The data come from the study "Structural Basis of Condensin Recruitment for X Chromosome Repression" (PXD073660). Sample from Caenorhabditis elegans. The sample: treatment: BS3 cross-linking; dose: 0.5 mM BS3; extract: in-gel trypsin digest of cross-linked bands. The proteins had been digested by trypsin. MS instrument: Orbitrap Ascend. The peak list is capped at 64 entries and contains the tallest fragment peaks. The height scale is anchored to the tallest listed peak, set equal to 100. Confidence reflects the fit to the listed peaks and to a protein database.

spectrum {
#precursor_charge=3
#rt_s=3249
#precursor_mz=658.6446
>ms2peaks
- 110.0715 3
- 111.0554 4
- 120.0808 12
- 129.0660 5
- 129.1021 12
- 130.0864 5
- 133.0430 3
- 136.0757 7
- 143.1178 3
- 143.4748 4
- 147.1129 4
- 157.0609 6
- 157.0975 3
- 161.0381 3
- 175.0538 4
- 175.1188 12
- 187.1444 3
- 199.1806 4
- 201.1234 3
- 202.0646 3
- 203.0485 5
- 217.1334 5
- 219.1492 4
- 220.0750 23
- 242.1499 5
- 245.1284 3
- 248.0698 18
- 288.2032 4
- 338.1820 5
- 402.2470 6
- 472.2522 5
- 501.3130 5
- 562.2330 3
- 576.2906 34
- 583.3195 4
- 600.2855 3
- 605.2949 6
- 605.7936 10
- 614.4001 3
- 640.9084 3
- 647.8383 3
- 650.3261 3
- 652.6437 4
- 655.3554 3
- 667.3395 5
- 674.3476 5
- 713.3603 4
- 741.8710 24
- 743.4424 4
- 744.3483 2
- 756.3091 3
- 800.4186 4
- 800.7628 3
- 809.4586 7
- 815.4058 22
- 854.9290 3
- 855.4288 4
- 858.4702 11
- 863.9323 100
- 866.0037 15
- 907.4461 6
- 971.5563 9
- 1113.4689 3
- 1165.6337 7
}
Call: C(cam)SPFGMEH(cam)LDEIVVQR (confidence 90%)
Elemental formula: C84H132N24O27S2 | Error: -0.8 ppm | Share of listed intensity explained: 66% | Cleavages seen: 14 of 15 | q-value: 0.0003 | Residues the ladder does not order: V14-Q15
Peak identities:
y1	175.1188
y3	402.2470
y4	501.3130
y5	614.4001
y6	743.4424
y7	858.4702
y8	971.5563
y9	1165.6337
y9(2+)	583.3195
y10(2+)	647.8383
y11(2+)	713.3603
y12(2+)	741.8710
y13(2+)	815.4058
y14(2+)	863.9323
y14(3+)	576.2906
y15(2+)	907.4461
b2	248.0698
y14-H2O(2+)	854.9290
y14-NH3(2+)	855.4288
a1	133.0430
a2	220.0750
prec-H2O(3+)	652.6437
internal-PF-CO	217.1334
internal-PF	245.1284
internal-PFGME	562.2330
internal-PFGMEH(cam)	756.3091
imm H	110.0715
imm F	120.0808